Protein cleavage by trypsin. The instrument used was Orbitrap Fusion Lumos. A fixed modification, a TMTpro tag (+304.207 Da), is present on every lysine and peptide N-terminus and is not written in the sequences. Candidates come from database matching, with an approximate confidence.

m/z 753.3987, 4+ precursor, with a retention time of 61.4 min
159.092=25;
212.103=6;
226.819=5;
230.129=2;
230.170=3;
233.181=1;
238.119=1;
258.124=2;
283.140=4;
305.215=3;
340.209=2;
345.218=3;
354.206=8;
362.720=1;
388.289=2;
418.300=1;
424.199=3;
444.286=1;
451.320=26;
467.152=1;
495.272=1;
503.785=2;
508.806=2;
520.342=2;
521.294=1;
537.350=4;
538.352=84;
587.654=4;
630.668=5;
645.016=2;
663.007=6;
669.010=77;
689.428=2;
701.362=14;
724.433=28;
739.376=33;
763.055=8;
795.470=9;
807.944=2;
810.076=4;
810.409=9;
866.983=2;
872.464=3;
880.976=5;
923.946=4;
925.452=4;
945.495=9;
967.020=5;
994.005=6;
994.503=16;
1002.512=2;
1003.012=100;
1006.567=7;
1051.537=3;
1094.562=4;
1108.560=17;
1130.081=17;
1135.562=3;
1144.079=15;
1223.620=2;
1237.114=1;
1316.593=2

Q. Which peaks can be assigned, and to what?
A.
451.320  y1 +K
538.352  y2 +S
724.433  y3 +W
362.720  y3(2+)
795.470  y4 +A
1006.567  y6 +PN
503.785  y6(2+)
418.300  b1 +I
689.428  b3 +RD
345.218  b3(2+)
444.286  b5(2+) +VV
508.806  b6(2+) +E
880.976  b13(2+)
587.654  b13(3+)
945.495  b14(2+) +E
630.668  b14(3+)
1003.012  b15(2+) +D
669.010  b15(3+)
1051.537  b16(2+) +P
701.362  b16(3+)
1108.560  b17(2+) +N
739.376  b17(3+)
1144.079  b18(2+) +A
763.055  b18(3+)
1237.114  b19(2+) +W
520.342  y2-18
354.206  y3-17(2+)
495.272  y6-17(2+)
807.944  b12-17(2+)
872.464  b13-17(2+)
994.005  b15-18(2+)
994.503  b15-17(2+)
1135.562  b18-17(2+)
212.103  int. PN
230.129  int. AW-28
258.124  int. AW
283.140  int. PNA
159.092  W immonium
305.215  cleaved tag

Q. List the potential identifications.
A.
1. IRDVVETTRGEAEEDPNAWSK - very strong